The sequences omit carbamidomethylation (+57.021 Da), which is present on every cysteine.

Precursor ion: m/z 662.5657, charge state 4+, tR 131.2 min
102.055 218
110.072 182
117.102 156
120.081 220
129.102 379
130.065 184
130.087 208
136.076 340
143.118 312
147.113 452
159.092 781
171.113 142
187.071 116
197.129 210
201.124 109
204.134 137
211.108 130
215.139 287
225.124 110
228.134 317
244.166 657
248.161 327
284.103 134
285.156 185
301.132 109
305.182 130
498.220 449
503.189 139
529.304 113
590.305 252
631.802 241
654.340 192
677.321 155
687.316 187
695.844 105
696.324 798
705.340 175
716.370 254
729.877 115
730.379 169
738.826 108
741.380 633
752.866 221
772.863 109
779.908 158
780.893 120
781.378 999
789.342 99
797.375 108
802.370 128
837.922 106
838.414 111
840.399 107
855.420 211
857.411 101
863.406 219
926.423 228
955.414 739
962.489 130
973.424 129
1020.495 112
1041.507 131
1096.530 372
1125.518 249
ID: ELDLHSYDLGIENRDATN[Deamidated]DQVTK
Posterior probability: 0.75
Also possible: ELDLHSYDLGIENRDATNDQ[Deamidated]VTK (prob. 0.15)
Localization is not certain.
Species: Homo sapiens
Annotation, taking the likeliest candidate:
102.055 218 a1
110.072 182 Imm-H
117.102 156 ?
120.081 220 ?
129.102 379 y1-H2O
130.065 184 ?
130.087 208 y1-NH3
136.076 340 Imm-Y
143.118 312 internal-LG-CO
147.113 452 y1
159.092 781 ?
171.113 142 internal-LG
187.071 116 internal-DA
197.129 210 ?
201.124 109 internal-VT
204.134 137 ?
211.108 130 ?
215.139 287 a2
225.124 110 b2-H2O
228.134 317 internal-QV
244.166 657 ?
248.161 327 y2
284.103 134 ?
285.156 185 ?
301.132 109 ?
305.182 130 ?
498.220 449 ?
503.189 139 internal-HSYD
529.304 113 ?
590.305 252 ?
631.802 241 y11 2+
654.340 192 ?
677.321 155 b6-H2O
687.316 187 y12-H2O 2+
695.844 105 ?
696.324 798 y12 2+
705.340 175 y6
716.370 254 ?
729.877 115 ?
730.379 169 ?
738.826 108 ?
741.380 633 ?
752.866 221 y13 2+
772.863 109 y14-NH3 2+
779.908 158 ?
780.893 120 ?
781.378 999 y14 2+
789.342 99 ?
797.375 108 ?
802.370 128 y21 3+
837.922 106 y15 2+
838.414 111 ?
840.399 107 b7-H2O
855.420 211 ?
857.411 101 ?
863.406 219 ?
926.423 228 ?
955.414 739 b8-H2O
962.489 130 ?
973.424 129 b8
1020.495 112 ?
1041.507 131 ?
1096.530 372 ?
1125.518 249 b10-H2O

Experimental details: The analysed material came from Homo sapiens. The sample: method: Q Exactive, LC-MS/MS. These are HCD spectra.